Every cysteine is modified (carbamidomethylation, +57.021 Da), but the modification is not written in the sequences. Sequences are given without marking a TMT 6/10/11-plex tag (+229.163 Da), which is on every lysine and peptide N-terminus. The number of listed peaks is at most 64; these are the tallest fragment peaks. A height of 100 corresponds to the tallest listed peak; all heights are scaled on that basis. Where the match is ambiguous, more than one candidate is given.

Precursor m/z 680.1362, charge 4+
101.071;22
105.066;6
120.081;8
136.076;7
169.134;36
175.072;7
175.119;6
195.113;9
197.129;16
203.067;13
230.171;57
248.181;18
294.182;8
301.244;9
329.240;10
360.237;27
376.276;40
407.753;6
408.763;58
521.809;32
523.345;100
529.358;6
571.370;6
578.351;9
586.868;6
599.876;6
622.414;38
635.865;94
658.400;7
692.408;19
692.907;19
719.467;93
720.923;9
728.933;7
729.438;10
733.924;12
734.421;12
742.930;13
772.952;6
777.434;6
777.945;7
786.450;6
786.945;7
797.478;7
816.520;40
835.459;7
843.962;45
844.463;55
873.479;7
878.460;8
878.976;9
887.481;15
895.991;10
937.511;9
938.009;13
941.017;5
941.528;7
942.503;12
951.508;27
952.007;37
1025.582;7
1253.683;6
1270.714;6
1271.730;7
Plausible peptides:
  VSLERLDLDLTSDSQPPVFK 99%
Modifications: only the fixed ones
Error: +3.8 ppm
Matched intensity: 85%
Cleavages seen: 17 of 19
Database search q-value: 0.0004
Protein: Transcription intermediary factor 1-beta (Trim28, Q62318)
Neutral mass: 2716.516 Da
Residues the ladder does not order: S2-L3, L6-D7
Peak identities: 101.071 (immonium Q), 120.081 (immonium F), 169.134 (int(PV-CO)), 175.072 (int(SD-CO)), 195.113 (int(PP)), 197.129 (int(PV)), 203.067 (int(SD)), 230.171 (cleaved tag), 294.182 (int(PPV)), 301.244 (a1), 329.240 (b1), 360.237 (y4++), 376.276 (y1), 407.753 (b5++), 408.763 (y5++), 521.809 (b7++), 523.345 (y2), 529.358 (b3), 578.351 (b8++), 622.414 (y3), 635.865 (b9++), 658.400 (b4), 692.408 (b10++), 692.907 (b10++ M+1), 719.467 (y4), 733.924 (b11-H2O++), 734.421 (b11-NH3++), 742.930 (b11++), 786.450 (b12++), 786.945 (b12++ M+1), 797.478 (b5-NH3), 816.520 (y5), 843.962 (b13++), 844.463 (b13++ M+1), 887.481 (b14++), 942.503 (b15-H2O++), 951.508 (b15++), 952.007 (b15++ M+1), 1025.582 (b7-NH3), 1270.714 (b9)

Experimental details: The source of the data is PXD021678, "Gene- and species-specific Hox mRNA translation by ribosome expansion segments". This one is from Mus musculus. Sample details: strain: C3H/10T1/2; material: cell lysate; extract: 4xS1m aptamer RNA pulldown, RNase A eluate. Peptides were generated by digestion with trypsin. Note that the data were acquired on LTQ Orbitrap Elite with HCD fragmentation.